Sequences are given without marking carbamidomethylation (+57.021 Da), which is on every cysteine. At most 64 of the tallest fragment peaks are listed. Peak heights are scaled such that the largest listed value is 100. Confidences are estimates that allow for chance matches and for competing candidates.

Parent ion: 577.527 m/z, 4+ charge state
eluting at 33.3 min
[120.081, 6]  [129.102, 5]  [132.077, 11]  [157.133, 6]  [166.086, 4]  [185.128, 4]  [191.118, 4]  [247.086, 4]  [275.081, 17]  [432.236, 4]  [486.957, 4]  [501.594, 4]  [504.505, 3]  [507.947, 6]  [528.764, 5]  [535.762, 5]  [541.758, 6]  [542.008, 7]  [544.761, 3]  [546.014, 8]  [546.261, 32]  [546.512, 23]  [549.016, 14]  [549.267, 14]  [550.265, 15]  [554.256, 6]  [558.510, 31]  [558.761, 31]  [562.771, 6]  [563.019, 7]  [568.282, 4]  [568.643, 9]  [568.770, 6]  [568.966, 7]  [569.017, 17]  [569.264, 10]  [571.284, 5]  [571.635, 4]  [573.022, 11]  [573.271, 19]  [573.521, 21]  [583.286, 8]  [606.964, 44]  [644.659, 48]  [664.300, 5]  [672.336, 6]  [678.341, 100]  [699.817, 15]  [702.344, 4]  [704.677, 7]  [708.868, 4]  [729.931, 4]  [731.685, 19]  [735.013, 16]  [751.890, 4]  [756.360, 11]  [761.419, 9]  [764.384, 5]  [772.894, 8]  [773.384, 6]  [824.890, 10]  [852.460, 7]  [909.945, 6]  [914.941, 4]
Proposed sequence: NCTIAVHIAHRDWEGDAWR - high
Chemical formula: C100H147N33O29S
Calculated monoisotopic mass: 2306.0763 Da
Explained intensity: 52%
Residues whose order the peaks leave open: H10-D16, A17-R19
What each peak is:
157.133 int IA-CO
185.128 int IA
247.086 a2
275.081 b2
432.236 y3
549.016 y18++++
549.267 y18++++ isotope
550.265 y13+++
573.022 precursor-H2O++++
573.271 precursor-NH3++++
573.521 precursor-NH3++++ isotope
583.286 y14+++
606.964 y15+++
644.659 y16+++
664.300 y10++
678.341 y17+++
699.817 y11++
731.685 y18+++
756.360 y12++
824.890 y13++
909.945 y15++

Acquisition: Recorded for this sample: run type: standard. Fragmentation: HCD. The peptides are synthetic standards.